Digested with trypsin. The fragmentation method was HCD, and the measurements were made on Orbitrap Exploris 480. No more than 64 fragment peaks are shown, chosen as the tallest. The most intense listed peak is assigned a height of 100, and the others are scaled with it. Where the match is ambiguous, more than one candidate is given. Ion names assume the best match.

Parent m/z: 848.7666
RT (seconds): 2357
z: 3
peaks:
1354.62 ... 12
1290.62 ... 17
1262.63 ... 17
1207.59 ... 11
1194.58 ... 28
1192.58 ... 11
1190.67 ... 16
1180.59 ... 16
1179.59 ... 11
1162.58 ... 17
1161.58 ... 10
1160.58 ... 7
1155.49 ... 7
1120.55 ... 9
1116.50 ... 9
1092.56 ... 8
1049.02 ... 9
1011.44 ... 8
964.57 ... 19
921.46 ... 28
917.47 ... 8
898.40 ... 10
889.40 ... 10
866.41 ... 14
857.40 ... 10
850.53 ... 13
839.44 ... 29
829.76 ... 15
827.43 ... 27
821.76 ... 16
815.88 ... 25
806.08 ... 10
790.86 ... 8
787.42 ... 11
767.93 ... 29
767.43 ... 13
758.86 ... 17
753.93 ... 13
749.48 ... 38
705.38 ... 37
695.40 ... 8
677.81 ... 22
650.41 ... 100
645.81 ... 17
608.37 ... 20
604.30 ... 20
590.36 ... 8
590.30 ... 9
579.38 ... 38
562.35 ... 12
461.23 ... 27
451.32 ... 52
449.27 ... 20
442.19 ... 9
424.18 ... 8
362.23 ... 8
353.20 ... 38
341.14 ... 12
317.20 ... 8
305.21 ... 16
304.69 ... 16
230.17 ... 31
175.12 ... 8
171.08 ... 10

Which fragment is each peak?
451.32 is y1+ +K(+304.21), 579.38 is y2+ +Q, 650.41 is y3+ +A, 749.48 is y4+ +V, 850.53 is y5+ +T, 964.57 is y6+ +N, 1190.67 is y8+ +PE, 590.36 is b2+ +(+304.21)-ER, 705.38 is b3+ +N(+0.98), 353.20 is b3++, 921.46 is b5+ +TD, 461.23 is b5++, 1120.55 is b7+ +QA, 1207.59 is b8+ +S, 604.30 is b8++, 1354.62 is b9+ +M(+15.99), 677.81 is b9++, 790.86 is b11++ +PE, 898.40 is b13++ +NT, 562.35 is y2-NH3+, 1290.62 is b9-CH4SO+, 889.40 is b13-H2O++, 1092.56 is a7+, 1179.59 is a8+, 827.43 is prec-CH4SO+++, 341.14 is int. PEN, 442.19 is int. PENT, 305.21 is whole tag

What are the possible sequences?
  (+304.21)-ERN(+0.98)TDQASM(+15.99)PENTVAQK(+304.21) [high]

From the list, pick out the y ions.
y1, y2, y3, y4, y5, y6 and y8.

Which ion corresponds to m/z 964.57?
The identity of the m/z 964.57 peak is y6+: the last 6 residues (NTVAQK), charge 1+.

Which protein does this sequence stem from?
Myosin-10 (MYH10, P35580), residues 364 to 380.

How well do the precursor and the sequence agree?
Calc. m/z 848.7667, error -0.1 ppm.